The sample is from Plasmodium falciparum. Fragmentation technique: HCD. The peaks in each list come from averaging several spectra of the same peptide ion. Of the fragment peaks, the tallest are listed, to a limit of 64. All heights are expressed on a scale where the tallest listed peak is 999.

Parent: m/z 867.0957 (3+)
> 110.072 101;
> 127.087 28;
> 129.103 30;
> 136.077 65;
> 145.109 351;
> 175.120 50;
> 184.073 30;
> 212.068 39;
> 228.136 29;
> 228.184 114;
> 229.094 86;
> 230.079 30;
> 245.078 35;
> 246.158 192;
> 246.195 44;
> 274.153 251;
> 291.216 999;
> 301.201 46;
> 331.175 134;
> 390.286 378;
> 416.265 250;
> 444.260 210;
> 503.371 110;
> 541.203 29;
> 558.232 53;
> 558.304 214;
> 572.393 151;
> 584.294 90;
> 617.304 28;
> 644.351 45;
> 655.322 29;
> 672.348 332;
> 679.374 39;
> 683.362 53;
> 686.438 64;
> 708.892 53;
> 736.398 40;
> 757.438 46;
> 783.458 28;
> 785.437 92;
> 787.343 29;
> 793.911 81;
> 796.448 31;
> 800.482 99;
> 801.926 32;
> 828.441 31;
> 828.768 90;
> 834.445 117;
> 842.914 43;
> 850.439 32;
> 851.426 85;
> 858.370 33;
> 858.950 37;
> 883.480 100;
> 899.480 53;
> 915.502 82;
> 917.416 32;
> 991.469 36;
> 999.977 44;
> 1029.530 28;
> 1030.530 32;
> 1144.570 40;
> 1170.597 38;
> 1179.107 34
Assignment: [iTRAQ4plex]-EGLNNINGEK[iTRAQ4plex]NDDNNS[Phospho]IVK[iTRAQ4plex] 0.99
Modified residues: an iTRAQ 4-plex tag on the N-terminus, an iTRAQ 4-plex tag on K10, phosphorylation on S16 and an iTRAQ 4-plex tag on K19
Formula: C96[13C]9H176N30[15N]3O41P
Intensity explained: 79%
From protein: P-type sodium-transporting ATPase4 (ATP4, A0A143ZZK9)
Ions assigned:
- 145.109: whole tag
- 228.136: int. LN
- 229.094: int. NN
- 230.079: int. ND
- 246.158: a1
- 274.153: b1
- 291.216: y1
- 331.175: b2
- 390.286: y2
- 416.265: a3
- 444.260: b3
- 503.371: y3
- 558.304: b4
- 572.393: y4-H3PO4
- 617.304: int. K[iTRAQ4plex]NDD
- 644.351: a5
- 655.322: b5-NH3
- 672.348: b5
- 679.374: b10²⁺
- 686.438: y5-H3PO4
- 708.892: y10-H3PO4²⁺
- 736.398: b11²⁺
- 757.438: a6
- 785.437: b6
- 793.911: b12²⁺
- 800.482: y6-H3PO4
- 801.926: y12-H3PO4²⁺
- 834.445: precursor-H3PO4³⁺
- 842.914: b13-NH3²⁺
- 851.426: b13²⁺
- 858.950: y13-H3PO4²⁺
- 899.480: b7
- 915.502: y7-H3PO4
- 999.977: b16-H3PO4²⁺
- 1029.530: y16-H3PO4²⁺
- 1030.530: y8-H3PO4
- 1144.570: y9-H3PO4